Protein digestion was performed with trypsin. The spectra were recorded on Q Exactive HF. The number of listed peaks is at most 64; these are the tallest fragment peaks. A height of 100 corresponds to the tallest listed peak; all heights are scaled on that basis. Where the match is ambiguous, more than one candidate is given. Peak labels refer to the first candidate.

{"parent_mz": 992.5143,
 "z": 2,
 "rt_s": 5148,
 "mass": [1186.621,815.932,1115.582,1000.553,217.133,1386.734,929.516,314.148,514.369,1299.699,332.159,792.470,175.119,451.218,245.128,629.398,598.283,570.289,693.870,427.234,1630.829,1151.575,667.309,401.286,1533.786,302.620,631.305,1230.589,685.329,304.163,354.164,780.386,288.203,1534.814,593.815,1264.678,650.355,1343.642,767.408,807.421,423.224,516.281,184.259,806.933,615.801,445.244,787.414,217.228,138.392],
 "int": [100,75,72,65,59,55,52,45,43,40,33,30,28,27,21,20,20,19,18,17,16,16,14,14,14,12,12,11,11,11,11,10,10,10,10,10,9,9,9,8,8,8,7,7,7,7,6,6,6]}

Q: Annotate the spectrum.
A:
1186.621	y10
815.932	y14(2+)
1115.582	y9
1000.553	y8
217.133	int. PF-CO
1386.734	y12
929.516	y7
314.148	int. PFS-H2O
514.369	y4
1299.699	y11
332.159	int. PFS
792.470	y6
175.119	y1
451.218	b4
245.128	int. PF
629.398	y5
598.283	b5
570.289	a5
693.870	y12(2+)
667.309	b6-H2O
401.286	y3
1533.786	y13
631.305	int. PFSLAD
354.164	b3
780.386	b7-H2O
288.203	y2
593.815	y10(2+)
650.355	y11(2+)
767.408	y13(2+)
807.421	y14-NH3(2+)
423.224	a4
516.281	int. PFSLA
806.933	y14-H2O(2+)
445.244	int. LPFS

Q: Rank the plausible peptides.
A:
- (-17.03)-QELPFSLADAHYDLLIR (99%)

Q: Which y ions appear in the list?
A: y1, y2, y3, y4, y5, y6, y7, y8, y9, y10, y11, y12, y13 and y14.

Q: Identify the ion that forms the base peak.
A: m/z 1186.621 corresponds to y10, i.e. the last 10 residues (ADAHYDLLIR), charge 1+.

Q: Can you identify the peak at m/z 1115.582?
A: The peak at m/z 1115.582 belongs to y9, i.e. the last 9 residues (DAHYDLLIR), charge 1+.